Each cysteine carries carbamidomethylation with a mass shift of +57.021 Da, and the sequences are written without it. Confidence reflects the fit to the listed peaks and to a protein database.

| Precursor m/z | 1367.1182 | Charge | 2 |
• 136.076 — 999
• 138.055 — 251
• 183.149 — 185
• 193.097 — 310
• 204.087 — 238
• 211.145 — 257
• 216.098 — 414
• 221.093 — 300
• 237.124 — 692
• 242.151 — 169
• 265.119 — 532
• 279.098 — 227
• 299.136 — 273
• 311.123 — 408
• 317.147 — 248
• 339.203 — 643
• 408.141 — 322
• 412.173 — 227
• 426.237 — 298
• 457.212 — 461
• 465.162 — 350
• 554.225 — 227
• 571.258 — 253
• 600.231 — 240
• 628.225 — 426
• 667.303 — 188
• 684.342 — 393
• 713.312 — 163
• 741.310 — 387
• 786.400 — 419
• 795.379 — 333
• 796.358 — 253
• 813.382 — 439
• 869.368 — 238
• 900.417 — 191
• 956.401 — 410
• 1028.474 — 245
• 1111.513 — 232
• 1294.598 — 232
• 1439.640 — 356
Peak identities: y2 +YE = 311.123, y3 +T = 412.173, y12 = 1439.640, b2 +GY = 221.093, b4 +ED = 465.162, b5 +Y = 628.225, b6 +L = 741.310, b7 +Q = 869.368, b8 +S = 956.401, b11 +PLQ = 1294.598, a2 = 193.097, a5 = 600.231, a6 = 713.312, int(SQT-H2O) = 299.136, int(SQT) = 317.147, int(PLQ) = 339.203, int(YED) = 408.141, int(LQSP) = 426.237, int(PLMD) = 457.212, int(PLMDN) = 571.258, int(PLMDNL) = 684.342, Imm-Y = 136.076
Sequences that fit:
  GYEDYLQSPLQPLMDNLESQTYE: 90%
Share of listed intensity explained: 59% | Backbone bonds with an ion: 9 of 22 | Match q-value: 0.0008 | Protein: Protein arginine N-methyltransferase 5 (PRMT5, O14744) | Position in protein: 303-325 | Precursor neutral mass: 2732.222 Da | Specificity: one end was not made by the enzyme | Stretches of unproven order: G1-Y2, E3-D4, P9-Q11, P12-Q20, Y22-E23

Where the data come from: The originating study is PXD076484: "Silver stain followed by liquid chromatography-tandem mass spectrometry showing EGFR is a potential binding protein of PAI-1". Sample species: Homo sapiens. Proteins were subjected to digestion with trypsin. The fragmentation method was HCD, and the measurements were made on Q Exactive Plus.